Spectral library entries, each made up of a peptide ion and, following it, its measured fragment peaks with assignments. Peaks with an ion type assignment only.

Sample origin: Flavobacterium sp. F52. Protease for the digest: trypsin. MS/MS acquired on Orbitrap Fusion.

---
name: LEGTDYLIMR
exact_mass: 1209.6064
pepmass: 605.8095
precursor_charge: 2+
mass: [968.483,695.391,810.416,476.240,596.801,532.328,419.240,1097.526,215.138,475.739,405.711,679.286,540.263,243.136,505.266]
y: [100,25,22,17,16,15,10,9,9,8,7,7,7,7,6]
ion: ["y(8)","y(5)","y(6)","y(8)-NH3++","p-H2O++","y(4)","y(3)","y(9)","a(2)","y(8)-H2O++","y(6)++","b(6)","y(9)-H2O++","b(2)","DYLI internal"]
Match confidence: 99%

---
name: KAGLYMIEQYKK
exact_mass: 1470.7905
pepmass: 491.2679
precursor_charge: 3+
mass: [695.371,664.346,533.306,808.454,566.328,672.352,485.932,485.593,677.358,939.494,636.831,516.278,505.314,370.248,777.437,636.349,647.322,551.779,438.272,420.222,549.302,404.729,515.295,342.248,339.185,465.214,485.266,470.247,791.434,906.484,1034.529,275.207,353.220,790.451,608.322,242.151,275.154,292.164]
y: [100,96,73,70,39,37,24,21,21,19,18,17,16,14,14,13,12,12,10,8,7,6,6,6,6,5,5,4,4,4,3,3,3,3,3,3,2,2]
ion: ["y(5)","b(6)","b(5)","y(6)","y(4)","y(11)++","p-NH3+++ M+1","p-NH3+++","y(5)-H2O","y(7)","y(10)++","b(5)-NH3","a(5)","b(4)","b(7)","a(6)","b(6)-NH3","y(8)++","y(3)","QYK internal","y(4)-NH3","y(6)++","b(5)-H2O","a(4)","y(5)-H2O++","GLYM internal","p-H2O+++","y(7)++","y(6)-NH3","b(8)","b(9)","y(2)","b(4)-NH3","y(6)-H2O","y(9)++","AGL internal","y(4)-NH3++","YK internal"]
Match confidence: 99%

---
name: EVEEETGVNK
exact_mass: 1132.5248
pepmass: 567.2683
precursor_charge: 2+
mass: [905.419,776.373,647.333,518.291,417.244,340.149,261.155,887.405,469.192,370.122,888.395,758.368,388.692,444.207,453.212,360.220,502.748,629.324,699.284,616.241,388.135,500.281,358.159,1004.491,501.265,315.170,558.757,201.126,360.139]
y: [100,66,53,49,23,17,13,12,11,8,7,6,6,6,6,4,4,4,4,3,3,2,2,2,2,2,2,2,2]
ion: ["y(8)","y(7)","y(6)","y(5)","y(4)","b(3)-H2O","y(2)","y(8)-H2O","b(4)-H2O","EEE-H2O internal","y(8)-NH3","y(7)-H2O","y(7)++","y(8)-H2O++","y(8)++","y(3)","y(9)++","y(6)-H2O","b(6)-H2O","b(5)","EEE internal","y(5)-H2O","b(3)","y(9)","y(5)-NH3","y(6)-H2O++","p-NH3++","a(2)","EET internal"]
Match confidence: 99%